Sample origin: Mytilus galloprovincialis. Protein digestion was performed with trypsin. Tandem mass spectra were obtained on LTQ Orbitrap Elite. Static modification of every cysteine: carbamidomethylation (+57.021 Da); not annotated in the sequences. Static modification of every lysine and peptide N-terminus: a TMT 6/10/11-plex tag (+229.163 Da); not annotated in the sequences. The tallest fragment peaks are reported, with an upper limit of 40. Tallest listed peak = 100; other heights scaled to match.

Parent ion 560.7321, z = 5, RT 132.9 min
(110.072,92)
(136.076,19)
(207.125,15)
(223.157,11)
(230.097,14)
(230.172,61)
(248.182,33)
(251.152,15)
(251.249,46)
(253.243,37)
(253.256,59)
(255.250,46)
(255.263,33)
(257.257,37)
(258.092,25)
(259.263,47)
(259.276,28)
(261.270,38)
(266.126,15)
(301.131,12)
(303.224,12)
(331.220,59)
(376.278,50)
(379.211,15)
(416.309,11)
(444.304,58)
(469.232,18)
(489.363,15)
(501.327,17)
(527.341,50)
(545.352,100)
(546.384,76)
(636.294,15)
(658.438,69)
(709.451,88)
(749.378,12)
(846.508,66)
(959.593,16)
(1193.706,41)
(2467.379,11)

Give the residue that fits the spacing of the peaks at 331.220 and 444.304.
A difference of 113.084 is observed; it matches leucine or isoleucine (L/I), residue mass 113.084.

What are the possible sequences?
TITLLSPCLHQLPHLHYGLK
ID confidence: very high, 99%
Lower-ranked matches: -

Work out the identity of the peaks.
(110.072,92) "imm(H)"
(136.076,19) "imm(Y)"
(207.125,15) "?"
(223.157,11) "LH-28 internal"
(230.097,14) "PC-28 internal"
(230.172,61) "tag ion"
(248.182,33) "?"
(251.152,15) "LH internal"
(251.249,46) "?"
(253.243,37) "?"
(253.256,59) "?"
(255.250,46) "?"
(255.263,33) "?"
(257.257,37) "?"
(258.092,25) "PC internal"
(259.263,47) "?"
(259.276,28) "?"
(261.270,38) "?"
(266.126,15) "HQ internal"
(301.131,12) "HY internal"
(303.224,12) "a(1)"
(331.220,59) "b(1)"
(376.278,50) "y(1)"
(379.211,15) "LHQ internal"
(416.309,11) "a(2)"
(444.304,58) "b(2)"
(469.232,18) "?"
(489.363,15) "y(2)"
(501.327,17) "?"
(527.341,50) "b(3)-18"
(545.352,100) "b(3)"
(546.384,76) "y(3)"
(636.294,15) "PCLHQ internal"
(658.438,69) "b(4)"
(709.451,88) "y(4)"
(749.378,12) "PCLHQL internal"
(846.508,66) "y(5)"
(959.593,16) "y(6)"
(1193.706,41) "y(8)"
(2467.379,11) "?"

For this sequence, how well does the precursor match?
Computed m/z 560.7280, giving +7.4 ppm error.